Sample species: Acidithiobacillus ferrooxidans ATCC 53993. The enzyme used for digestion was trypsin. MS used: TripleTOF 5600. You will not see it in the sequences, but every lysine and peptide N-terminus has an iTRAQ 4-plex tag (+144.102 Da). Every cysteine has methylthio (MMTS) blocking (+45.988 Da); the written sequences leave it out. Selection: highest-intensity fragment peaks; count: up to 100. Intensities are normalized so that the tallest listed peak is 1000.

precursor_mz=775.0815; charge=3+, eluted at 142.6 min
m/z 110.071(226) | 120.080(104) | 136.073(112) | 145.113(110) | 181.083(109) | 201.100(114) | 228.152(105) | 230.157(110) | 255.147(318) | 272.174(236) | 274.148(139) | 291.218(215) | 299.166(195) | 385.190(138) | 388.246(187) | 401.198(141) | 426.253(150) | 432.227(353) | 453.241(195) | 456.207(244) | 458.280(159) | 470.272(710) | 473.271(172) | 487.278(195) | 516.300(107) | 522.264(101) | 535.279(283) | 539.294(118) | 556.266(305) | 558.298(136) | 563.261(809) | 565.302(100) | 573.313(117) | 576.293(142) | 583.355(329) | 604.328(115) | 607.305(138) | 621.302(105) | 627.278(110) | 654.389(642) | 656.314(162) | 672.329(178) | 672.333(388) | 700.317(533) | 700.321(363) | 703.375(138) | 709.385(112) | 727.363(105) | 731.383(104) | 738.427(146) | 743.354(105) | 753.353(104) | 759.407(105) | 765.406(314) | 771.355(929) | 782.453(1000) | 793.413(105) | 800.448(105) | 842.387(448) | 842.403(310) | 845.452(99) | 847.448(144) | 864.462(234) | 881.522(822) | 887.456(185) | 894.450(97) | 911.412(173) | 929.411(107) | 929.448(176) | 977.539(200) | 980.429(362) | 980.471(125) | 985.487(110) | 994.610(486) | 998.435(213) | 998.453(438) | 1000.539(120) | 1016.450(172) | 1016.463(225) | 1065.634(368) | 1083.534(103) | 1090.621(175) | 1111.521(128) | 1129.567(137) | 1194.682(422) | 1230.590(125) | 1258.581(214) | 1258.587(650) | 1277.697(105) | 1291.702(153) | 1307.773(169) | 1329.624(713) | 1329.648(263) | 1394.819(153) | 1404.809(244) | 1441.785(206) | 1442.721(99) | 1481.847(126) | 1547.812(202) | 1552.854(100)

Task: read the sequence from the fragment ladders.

Converting the precursor at m/z 775.0815 (3+) to neutral mass gives 2322.223 Da.

y series | from C-terminus | start H2O + H+ (19.018):
y2 272.174: +253.156 = a gap that could be P + R
y4 470.272: +198.098 = a gap that could be P + T
y5 583.355: +113.083 = L/I
y6 654.389: +71.034 = A
y7 782.453: +128.064 = Q
y8 881.522: +99.069 = V
y9 994.610: +113.088 = L/I
y10 1065.634: +71.024 = A
y11 1194.682: +129.048 = E
y12 1307.773: +113.091 = L/I
y13 1394.819: +87.046 = S
y14 1481.847: +87.028 = S
Interval from the last y ion to the full peptide (MH+): 841.38 = an unassigned stretch

b series, read from the N-terminus, starting from a proton (1.007):
b1 274.148: +273.141 = E with the terminal +144.10
b3 432.227: +158.079 = a gap that could be A + S, or G + T
b4 563.261: +131.034 = M
b5 700.321: +137.060 = H
b6 771.355: +71.034 = A
b7 842.387: +71.032 = A
b8 929.411: +87.024 = S
b9 1016.463: +87.052 = S
b11 1258.587: +242.124 = a gap that could be E + L/I
b12 1329.624: +71.037 = A
b13 1442.721: +113.097 = L/I

What the steps support is E{158.079}MHAASSLEALVQAL{198.098}{253.156}; they leave the rest open. Read L as L or I.

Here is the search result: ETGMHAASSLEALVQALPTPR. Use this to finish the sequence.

158.079: TG, 158.069 by calculation
198.098: PT, 198.100 by calculation
253.156: PR, 253.154 by calculation
The peptide's calculated mass is 2322.212 Da.

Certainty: confident, 99%
What each peak is: y7 = 782.453, b6 = 771.355, y8 = 881.522, b4 = 563.261, b12 = 1329.624, y4 = 470.272, b11 = 1258.587, y6 = 654.389, y9 = 994.610, b7 = 842.387, b9-H2O = 998.453, y11 = 1194.682, y10 = 1065.634, b5 = 700.321, b3 = 432.227, y5 = 583.355, y2-NH3 = 255.147, b10-H2O++ = 556.266, b8-H2O++ = 456.207, y2 = 272.174, Imm-H = 110.071, b9 = 1016.463, y4-NH3 = 453.241, a5 = 672.329, b8-H2O = 911.412, y12 = 1307.773, b12-H2O++ = 656.314, y13 = 1394.819, b1 = 274.148, b10-H2O = 1111.521, y14 = 1481.847, a11 = 1230.590, b8 = 929.411, b6-H2O = 753.353, y15 = 1552.854, b13 = 1442.721